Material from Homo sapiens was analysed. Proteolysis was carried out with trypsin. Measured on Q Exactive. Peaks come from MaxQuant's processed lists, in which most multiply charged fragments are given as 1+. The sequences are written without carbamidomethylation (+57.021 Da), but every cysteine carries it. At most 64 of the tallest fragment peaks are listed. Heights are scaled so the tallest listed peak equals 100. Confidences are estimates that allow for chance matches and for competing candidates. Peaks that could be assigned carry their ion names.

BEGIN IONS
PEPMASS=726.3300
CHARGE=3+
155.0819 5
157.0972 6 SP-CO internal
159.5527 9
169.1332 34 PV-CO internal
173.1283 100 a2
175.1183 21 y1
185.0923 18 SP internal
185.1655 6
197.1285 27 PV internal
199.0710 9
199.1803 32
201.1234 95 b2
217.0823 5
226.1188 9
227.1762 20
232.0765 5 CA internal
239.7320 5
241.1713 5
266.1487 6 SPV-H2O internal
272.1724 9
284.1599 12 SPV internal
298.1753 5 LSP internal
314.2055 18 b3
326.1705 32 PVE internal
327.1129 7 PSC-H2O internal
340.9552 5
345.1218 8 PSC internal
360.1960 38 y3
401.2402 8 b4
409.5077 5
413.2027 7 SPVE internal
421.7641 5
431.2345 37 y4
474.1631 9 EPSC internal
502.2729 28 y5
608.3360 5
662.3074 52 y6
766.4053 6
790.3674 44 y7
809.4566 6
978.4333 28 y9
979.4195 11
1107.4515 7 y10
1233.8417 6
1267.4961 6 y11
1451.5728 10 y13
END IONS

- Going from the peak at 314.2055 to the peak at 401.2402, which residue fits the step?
  The interval measures 87.0347 and matches serine (S), residue mass 87.0320.

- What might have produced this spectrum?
  TVLSPVEPSCEGMQCAAGQR - secure, 99%

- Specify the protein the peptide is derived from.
  IgGFc-binding protein (FCGBP, Q9Y6R7), residues 435 to 454.

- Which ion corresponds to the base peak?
  The ion a2 gives the peak at m/z 173.1283; it corresponds to the first 2 residues (TV), charge 1+, minus CO.

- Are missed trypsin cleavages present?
  No missed cleavages.